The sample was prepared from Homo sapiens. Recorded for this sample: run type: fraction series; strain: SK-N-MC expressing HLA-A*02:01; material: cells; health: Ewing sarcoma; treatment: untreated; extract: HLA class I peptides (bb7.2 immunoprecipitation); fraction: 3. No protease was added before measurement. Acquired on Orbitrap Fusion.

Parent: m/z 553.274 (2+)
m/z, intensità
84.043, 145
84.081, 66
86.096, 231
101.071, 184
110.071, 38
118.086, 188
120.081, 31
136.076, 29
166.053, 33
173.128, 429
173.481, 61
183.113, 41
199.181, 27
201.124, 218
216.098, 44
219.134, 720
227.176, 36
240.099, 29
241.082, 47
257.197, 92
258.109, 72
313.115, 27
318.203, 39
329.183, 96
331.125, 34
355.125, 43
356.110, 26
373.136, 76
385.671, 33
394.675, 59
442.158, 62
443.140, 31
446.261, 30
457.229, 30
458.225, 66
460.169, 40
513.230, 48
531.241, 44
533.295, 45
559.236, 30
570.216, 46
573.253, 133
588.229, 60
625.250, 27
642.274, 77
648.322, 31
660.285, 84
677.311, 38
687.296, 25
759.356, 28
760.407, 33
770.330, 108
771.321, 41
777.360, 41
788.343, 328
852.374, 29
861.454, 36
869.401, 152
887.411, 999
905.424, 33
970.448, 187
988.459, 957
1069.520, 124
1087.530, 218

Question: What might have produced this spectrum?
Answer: SLQEDSQVTV, probability 99%

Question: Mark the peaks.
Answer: 118.086 y1; 219.134 y2; 318.203 y3; 446.261 y4; 533.295 y5; 648.322 y6; 777.360 y7; 905.424 y8; 201.124 b2; 329.183 b3; 458.225 b4; 573.253 b5; 660.285 b6; 788.343 b7; 887.411 b8; 988.459 b9; 759.356 y7-H2O; 183.113 b2-H2O; 642.274 b6-H2O; 770.330 b7-H2O; 771.321 b7-NH3; 869.401 b8-H2O; 970.448 b9-H2O; 173.128 a2; 216.098 int. SQ; 240.099 int. QE-H2O; 258.109 int. QE; 313.115 int. DSQ-H2O; 331.125 int. DSQ; 355.125 int. QED-H2O; 373.136 int. QED; 460.169 int. QEDS; 84.043 E-H2O immonium; 86.096 L/I immonium; 101.071 Q immonium

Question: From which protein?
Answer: AP-3 complex subunit delta-1 (AP3D1, O14617), residues 940 to 949.

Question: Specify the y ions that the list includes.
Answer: y1, y2, y3, y4, y5, y6, y7 and y8.

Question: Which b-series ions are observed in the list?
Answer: b2, b3, b4, b5, b6, b7, b8 and b9.